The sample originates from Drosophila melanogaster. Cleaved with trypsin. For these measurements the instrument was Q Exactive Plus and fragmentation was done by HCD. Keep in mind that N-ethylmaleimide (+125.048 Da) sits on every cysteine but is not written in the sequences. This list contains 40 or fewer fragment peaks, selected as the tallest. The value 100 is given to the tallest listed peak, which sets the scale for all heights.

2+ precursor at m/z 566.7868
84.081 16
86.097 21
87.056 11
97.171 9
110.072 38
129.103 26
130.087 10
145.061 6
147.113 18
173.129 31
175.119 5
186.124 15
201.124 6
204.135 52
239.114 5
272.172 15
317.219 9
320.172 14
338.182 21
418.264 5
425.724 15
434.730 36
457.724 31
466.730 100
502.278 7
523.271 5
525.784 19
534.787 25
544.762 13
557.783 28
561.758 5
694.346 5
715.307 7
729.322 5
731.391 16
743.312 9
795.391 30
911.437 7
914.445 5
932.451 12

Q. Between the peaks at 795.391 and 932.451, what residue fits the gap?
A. It works out to 137.060, which fits histidine (H) (residue mass 137.059).

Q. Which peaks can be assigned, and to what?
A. y1 at 147.113; y2 at 204.135; y3 at 317.219; y4 at 418.264; y6 at 694.346; y7 at 795.391; y8 at 932.451; y8^2 at 466.730; y9^2 at 523.271; b2 at 201.124; b3 at 338.182; b6 at 715.307; y1-18 at 129.103; y1-17 at 130.087; y2-18 at 186.124; y7-64 at 731.391; y8-18 at 914.445; y8-64^2 at 434.730; y8-18^2 at 457.724; b3-18 at 320.172; b8-18 at 911.437; a2 at 173.129; prec-64^2 at 534.787; prec-18^2 at 557.783; internal HT at 239.114; K-17 immonium at 84.081; L/I immonium at 86.097; H immonium at 110.072

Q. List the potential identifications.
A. SLHTM[Oxidation]ETIGK (very strong)